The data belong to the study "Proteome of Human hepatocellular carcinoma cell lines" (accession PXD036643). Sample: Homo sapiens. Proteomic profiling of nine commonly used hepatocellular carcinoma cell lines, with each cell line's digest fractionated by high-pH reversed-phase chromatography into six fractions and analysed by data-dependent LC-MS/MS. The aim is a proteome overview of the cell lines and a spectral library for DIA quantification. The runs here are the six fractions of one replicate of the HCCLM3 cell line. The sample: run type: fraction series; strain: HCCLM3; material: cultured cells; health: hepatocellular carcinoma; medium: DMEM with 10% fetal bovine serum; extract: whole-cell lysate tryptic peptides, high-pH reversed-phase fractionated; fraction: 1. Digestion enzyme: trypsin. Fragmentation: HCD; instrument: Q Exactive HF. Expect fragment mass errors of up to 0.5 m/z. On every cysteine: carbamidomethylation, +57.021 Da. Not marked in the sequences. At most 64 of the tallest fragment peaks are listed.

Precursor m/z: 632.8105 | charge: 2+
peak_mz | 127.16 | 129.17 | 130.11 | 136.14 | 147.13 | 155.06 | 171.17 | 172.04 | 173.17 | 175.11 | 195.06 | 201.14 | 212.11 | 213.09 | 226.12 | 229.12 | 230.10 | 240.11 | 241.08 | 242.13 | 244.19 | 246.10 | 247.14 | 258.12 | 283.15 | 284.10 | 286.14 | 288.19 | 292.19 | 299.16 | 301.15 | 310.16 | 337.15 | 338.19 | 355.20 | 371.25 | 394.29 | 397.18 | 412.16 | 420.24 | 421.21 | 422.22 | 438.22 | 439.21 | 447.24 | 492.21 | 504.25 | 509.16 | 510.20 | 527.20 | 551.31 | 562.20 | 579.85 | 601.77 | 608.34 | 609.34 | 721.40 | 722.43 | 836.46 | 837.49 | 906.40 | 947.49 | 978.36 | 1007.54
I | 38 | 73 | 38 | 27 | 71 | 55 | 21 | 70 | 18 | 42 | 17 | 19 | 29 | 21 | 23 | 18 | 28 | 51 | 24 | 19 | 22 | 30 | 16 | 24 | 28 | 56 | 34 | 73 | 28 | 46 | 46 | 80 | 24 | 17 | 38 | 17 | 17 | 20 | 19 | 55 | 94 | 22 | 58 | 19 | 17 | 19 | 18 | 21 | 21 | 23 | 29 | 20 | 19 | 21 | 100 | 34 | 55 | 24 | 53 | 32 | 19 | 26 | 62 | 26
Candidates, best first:
1. GNEQDLGIQYK, near certain
Precursor mass error: -2.4 ppm; Bonds covered: 9 of 10; Peptide ends: one end was not made by the enzyme
Assignments: y1 = 147.13; y2 = 310.16; y3 = 438.22; y4 = 551.31; y5 = 608.34; y6 = 721.40; y7 = 836.46; b2 = 172.04; b3 = 301.15; y1-H2O = 129.17; y2-H2O = 292.19; y3-H2O = 420.24; y8-NH3 = 947.49; b2-NH3 = 155.06; b3-H2O = 283.15; b3-NH3 = 284.10; b4-NH3 = 412.16; b5-NH3 = 527.20; Y immonium = 136.14; y3 isotope = 439.21; y5 isotope = 609.34; y6 isotope = 722.43; y7 isotope = 837.49